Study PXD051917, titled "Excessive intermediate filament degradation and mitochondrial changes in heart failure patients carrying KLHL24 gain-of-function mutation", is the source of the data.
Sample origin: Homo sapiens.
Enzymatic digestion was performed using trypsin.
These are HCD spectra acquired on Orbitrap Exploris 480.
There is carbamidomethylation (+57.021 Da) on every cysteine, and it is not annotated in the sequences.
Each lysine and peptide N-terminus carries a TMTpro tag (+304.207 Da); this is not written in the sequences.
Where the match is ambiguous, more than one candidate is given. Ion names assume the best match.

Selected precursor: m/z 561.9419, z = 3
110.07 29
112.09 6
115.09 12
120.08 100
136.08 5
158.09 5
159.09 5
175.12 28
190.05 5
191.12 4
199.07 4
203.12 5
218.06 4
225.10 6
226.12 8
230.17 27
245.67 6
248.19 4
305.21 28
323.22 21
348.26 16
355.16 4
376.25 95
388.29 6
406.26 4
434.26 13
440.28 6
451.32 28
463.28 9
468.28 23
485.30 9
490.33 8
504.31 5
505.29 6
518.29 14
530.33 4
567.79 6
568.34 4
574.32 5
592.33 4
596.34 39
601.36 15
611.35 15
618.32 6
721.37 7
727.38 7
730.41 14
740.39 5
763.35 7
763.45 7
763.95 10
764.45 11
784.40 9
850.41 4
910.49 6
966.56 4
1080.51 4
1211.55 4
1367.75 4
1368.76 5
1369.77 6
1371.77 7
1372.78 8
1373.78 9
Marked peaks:
ion	m/z
y1	451.32
y2	611.35
y3	740.39
b1	468.28
b2	596.34
b3	727.38
b4	784.40
a1	440.28
a2	568.34
immonium Y	136.08
cleaved tag	305.21
Proposed peptide: YQMGCECK
How sure: 99%
Chemical formula: C58[13C]14H116N14[15N]4O21S3; Share of listed intensity explained: 21%; Protein: Metalloproteinase inhibitor 2 (TIMP2, P16035); Protein positions: 148-155; Precursor neutral mass: 1682.804 Da; Residues whose order the peaks leave open: none